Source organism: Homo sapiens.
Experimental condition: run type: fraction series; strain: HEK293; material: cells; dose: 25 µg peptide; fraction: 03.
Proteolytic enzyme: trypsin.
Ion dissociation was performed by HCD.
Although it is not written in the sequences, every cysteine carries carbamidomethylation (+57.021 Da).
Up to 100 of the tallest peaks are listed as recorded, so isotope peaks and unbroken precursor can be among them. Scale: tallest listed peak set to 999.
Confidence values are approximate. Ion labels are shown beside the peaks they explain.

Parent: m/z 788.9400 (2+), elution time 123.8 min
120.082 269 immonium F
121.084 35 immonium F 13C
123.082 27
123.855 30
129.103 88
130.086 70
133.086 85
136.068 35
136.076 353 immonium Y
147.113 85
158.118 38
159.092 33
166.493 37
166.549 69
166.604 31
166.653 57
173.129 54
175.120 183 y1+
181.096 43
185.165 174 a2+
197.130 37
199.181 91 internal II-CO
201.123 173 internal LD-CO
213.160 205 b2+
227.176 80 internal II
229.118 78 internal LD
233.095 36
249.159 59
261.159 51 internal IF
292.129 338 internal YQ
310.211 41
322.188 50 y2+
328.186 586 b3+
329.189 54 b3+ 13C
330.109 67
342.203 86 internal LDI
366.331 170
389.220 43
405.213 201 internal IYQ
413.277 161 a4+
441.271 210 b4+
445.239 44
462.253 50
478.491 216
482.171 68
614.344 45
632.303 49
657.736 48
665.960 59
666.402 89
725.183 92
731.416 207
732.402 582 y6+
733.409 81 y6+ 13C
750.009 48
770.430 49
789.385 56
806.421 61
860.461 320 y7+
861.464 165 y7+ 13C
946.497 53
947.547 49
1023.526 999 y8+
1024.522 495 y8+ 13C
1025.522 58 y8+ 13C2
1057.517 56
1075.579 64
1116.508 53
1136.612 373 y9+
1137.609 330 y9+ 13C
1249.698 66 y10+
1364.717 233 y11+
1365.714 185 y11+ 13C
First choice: VLDIIYQPQ(deam)AIFR, 80%; VLDIIYQ(deam)PQAIFR, 20%
From protein: Notchless protein homolog 1 (NLE1, Q9NVX2) | Taxon: Homo sapiens | Neutral mass: 1575.865 Da